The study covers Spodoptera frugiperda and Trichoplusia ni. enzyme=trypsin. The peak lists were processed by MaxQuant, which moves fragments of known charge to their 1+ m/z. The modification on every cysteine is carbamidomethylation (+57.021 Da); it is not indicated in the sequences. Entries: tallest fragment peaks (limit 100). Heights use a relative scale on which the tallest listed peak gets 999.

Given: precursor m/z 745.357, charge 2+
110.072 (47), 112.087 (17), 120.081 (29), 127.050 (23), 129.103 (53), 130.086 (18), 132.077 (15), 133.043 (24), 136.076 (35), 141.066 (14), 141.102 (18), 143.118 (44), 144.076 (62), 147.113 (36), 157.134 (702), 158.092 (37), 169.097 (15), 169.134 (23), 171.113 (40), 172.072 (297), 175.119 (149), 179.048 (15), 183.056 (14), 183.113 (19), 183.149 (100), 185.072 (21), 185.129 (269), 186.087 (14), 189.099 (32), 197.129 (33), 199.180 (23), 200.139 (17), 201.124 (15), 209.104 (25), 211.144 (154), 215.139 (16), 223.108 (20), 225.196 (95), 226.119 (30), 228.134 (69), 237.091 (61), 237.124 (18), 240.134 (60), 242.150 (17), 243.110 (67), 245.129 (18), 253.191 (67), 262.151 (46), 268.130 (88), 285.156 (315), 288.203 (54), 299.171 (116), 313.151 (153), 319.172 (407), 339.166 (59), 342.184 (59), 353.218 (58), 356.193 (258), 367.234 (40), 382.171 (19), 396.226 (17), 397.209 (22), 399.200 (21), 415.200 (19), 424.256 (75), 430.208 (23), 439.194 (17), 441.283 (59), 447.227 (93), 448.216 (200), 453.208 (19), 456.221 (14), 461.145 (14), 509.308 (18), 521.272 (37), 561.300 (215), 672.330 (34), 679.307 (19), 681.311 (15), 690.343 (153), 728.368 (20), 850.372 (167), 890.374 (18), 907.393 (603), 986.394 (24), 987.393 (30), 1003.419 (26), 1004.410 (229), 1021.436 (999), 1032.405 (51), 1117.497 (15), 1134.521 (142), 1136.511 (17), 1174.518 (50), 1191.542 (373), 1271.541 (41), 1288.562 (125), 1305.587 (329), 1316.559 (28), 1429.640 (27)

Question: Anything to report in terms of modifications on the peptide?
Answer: No modifications to list.

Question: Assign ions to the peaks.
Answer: imm. R-17 at 112.087 | imm. C(cam) at 133.043 | int GL-28 at 143.118 | int NG-28 at 144.076 | a2 at 157.134 | y1-17 at 158.092 | int GL at 171.113 | int NG at 172.072 | y1 at 175.119 | b2 at 185.129 | int IN-28 at 200.139 | int IN at 228.134 | y2 at 262.151 | int ING at 285.156 | b3 at 299.171 | y3 at 319.172 | b4-17 at 339.166 | b4 at 356.193 | int NGLN at 399.200 | y4-18 at 430.208 | y4 at 448.216 | int NGCE at 461.145 | y5 at 561.300 | y6-18 at 672.330 | y6 at 690.343 | y7 at 850.372 | y8-17 at 890.374 | y8 at 907.393 | y9-18 at 1003.419 | y9-17 at 1004.410 | y9 at 1021.436 | y10-17 at 1117.497 | y10 at 1134.521 | y11-17 at 1174.518 | y11 at 1191.542 | y12-17 at 1288.562 | y12 at 1305.587

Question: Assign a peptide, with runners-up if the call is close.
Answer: AINGLNGCELEGSR (confident, 99%)

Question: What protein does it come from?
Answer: Insulin-like growth factor 2 mRNA-binding protein 1 isoform X1 (LOC118270986, A0A9R0E6X9, Spodoptera frugiperda), residues 115 to 128; the same sequence is also encoded elsewhere (other genes: 1).

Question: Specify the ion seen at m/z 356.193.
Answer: The peak at m/z 356.193 comes from b4, that is, the first 4 residues (AING), charge 1+.

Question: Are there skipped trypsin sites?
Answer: It has none.

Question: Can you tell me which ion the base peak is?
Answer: m/z 1021.436, ion y9, the last 9 residues (NGCELEGSR), charge 1+.